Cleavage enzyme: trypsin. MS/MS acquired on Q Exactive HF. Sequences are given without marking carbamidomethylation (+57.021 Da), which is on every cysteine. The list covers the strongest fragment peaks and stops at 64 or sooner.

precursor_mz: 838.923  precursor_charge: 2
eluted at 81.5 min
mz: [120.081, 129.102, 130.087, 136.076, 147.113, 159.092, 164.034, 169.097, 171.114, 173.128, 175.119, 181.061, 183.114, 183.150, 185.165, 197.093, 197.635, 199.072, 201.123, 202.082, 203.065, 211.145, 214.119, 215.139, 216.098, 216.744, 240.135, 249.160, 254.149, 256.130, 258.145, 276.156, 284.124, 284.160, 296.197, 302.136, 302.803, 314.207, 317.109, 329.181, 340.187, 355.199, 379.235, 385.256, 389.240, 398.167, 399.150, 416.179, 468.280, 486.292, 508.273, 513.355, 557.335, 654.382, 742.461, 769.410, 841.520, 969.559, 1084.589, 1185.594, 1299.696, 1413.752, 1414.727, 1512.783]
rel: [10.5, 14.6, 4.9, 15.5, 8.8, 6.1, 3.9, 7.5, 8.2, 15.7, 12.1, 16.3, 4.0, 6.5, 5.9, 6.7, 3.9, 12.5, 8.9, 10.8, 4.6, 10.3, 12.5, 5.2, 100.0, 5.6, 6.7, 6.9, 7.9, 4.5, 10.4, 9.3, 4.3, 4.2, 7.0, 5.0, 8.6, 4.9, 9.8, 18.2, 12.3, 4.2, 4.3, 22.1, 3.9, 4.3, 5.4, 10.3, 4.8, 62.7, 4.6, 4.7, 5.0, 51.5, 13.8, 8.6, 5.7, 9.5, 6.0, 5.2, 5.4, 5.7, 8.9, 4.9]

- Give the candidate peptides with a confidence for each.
  SQIYTDSLDPAPLEK
Estimated confidence: very strong, 99%

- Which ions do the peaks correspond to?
  147.113 [y(1)], 276.156 [y(2)], 389.240 [y(3)], 486.292 [y(4)], 557.335 [y(5)], 654.382 [y(6)], 769.410 [y(7)], 1185.594 [y(11)], 216.098 [b(2)], 329.181 [b(3)], 129.102 [y(1)-H2O], 130.087 [y(1)-NH3], 258.145 [y(2)-H2O], 468.280 [y(4)-H2O], 199.072 [b(2)-NH3], 169.097 [int(PA)], 173.128 [int(SL-CO)], 183.114 [int(SL-H2O)], 183.150 [int(PL-CO)], 201.123 [int(SL)], 203.065 [int(DS)], 211.145 [int(PL)], 284.124 [int(DPA)], 340.187 [int(PLE)], 379.235 [int(PAPL)], 508.273 [int(PAPLE)], 136.076 [imm. Y]
Looks chimeric with: VNSDVLTVATVNSQDQVTQKPLR (3+, m/z 838.12): 175.119 [y(1)], 214.119 [b(2)], 385.256 [y(3)], 416.179 [b(4)], 513.355 [y(4)], 742.461 [y(6)], 841.520 [y(7)], 1299.696 [y(11)], 1413.752 [y(12)]